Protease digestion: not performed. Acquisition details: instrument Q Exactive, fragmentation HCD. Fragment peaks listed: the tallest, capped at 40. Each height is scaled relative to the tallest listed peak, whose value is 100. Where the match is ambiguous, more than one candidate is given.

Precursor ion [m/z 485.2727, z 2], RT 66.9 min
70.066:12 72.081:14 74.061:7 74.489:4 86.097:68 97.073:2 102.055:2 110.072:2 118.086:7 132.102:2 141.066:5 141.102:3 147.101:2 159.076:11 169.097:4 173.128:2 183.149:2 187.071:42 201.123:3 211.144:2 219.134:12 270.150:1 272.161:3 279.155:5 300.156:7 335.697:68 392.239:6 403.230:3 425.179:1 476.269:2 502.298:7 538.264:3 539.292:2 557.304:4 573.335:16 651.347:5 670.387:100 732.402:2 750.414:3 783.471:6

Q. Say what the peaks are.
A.
132.102  y1
403.230  y3
502.298  y4
573.335  y5
670.387  y6
335.697  y6++
783.471  y7
392.239  y7++
187.071  b2
300.156  b3
159.076  a2
272.161  a3
476.269  prec-H2O++
141.102  internal-PA-CO
169.097  internal-PA
183.149  internal-LP-CO
211.144  internal-LP
539.292  internal-PAVRD
70.066  Imm-P
72.081  Imm-V
86.097  Imm-L/I
102.055  Imm-E

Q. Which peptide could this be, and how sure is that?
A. GELPAVRDL
P(correct): 99%
Lower-ranked matches: none close